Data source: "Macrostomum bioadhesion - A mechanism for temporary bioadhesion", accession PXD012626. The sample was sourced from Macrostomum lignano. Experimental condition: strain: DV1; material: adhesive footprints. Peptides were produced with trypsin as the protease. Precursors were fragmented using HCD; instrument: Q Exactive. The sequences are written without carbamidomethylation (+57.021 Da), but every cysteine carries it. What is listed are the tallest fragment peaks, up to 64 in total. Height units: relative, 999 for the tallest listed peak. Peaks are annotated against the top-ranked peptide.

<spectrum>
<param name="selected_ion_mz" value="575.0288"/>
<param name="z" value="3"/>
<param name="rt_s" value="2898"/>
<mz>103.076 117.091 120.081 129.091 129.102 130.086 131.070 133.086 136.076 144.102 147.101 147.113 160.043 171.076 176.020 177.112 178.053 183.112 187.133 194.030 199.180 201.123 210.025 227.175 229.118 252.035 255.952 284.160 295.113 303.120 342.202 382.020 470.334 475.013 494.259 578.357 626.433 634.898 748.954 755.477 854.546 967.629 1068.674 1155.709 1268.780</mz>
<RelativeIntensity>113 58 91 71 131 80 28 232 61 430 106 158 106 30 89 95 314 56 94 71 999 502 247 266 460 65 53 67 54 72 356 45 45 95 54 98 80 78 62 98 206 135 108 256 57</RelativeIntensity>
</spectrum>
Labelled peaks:
147.113 → y1
470.334 → y4
626.433 → y5
755.477 → y6
854.546 → y7
967.629 → y8
1068.674 → y9
1155.709 → y10
578.357 → y10++
1268.780 → y11
634.898 → y11++
748.954 → y13++
227.175 → b2
342.202 → b3
129.102 → y1-H2O
130.086 → y1-NH3
199.180 → a2
183.112 → internal LS-H2O
201.123 → internal LS
229.118 → internal ID
Sequence: LIDILSTLVERPLIK (0.99)
PTMs: none; Mass error: -0.5 ppm; Intensity explained: 61%; Cleavages seen: 11 of 14; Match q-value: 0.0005; Precursor neutral mass: 1722.065 Da